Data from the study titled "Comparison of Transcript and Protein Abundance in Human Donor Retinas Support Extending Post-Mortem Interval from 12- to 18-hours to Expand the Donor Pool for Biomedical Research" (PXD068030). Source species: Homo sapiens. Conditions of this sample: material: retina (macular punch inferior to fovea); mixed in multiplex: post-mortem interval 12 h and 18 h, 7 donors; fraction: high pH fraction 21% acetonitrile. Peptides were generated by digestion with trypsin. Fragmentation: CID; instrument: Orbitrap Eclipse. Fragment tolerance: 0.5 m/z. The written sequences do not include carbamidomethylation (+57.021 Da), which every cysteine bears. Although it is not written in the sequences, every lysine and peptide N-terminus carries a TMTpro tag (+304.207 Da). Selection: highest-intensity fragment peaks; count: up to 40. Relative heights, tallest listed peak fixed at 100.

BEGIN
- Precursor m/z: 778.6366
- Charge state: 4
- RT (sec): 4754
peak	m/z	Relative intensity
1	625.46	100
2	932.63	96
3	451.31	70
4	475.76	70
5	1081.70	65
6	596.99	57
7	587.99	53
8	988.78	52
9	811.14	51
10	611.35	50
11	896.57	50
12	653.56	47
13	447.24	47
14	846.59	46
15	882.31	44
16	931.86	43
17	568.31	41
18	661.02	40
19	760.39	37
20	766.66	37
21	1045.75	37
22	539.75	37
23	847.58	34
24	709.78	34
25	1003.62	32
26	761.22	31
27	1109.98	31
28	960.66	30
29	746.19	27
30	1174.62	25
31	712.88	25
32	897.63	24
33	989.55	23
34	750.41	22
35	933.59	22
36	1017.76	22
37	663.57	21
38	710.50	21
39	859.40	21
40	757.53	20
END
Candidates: {"LQEALDAEMLEDEAGGGGAGPGGACK": "99%"}
Modified residues: only the fixed ones | Chemical formula: C117[13C]14H213N31[15N]4O47S2 | Mass error: +0.9 ppm | Explained intensity: 46% | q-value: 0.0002 | Protein: Heterogeneous nuclear ribonucleoprotein U-like protein 2 (HNRNPUL2, Q1KMD3) | Organism: Homo sapiens | Residues the ladder does not order: L1-A4, D6-E13, G18-A19, P21-A24
Ions assigned: y1 451.31, y11(2+) 596.99, y2 611.35, y12(2+) 625.46, y13(2+) 661.02, b4 746.19, b5 859.40, b13(2+) 896.57, b14(2+) 931.86, b15(2+) or y18-18(2+) 960.66, b16(2+) 988.78, y8-18 1003.62, b17(2+) 1017.76, b7 or b18(2+) 1045.75, b19(2+) 1081.70, b20(2+) 1109.98, b8 or y11-18 1174.62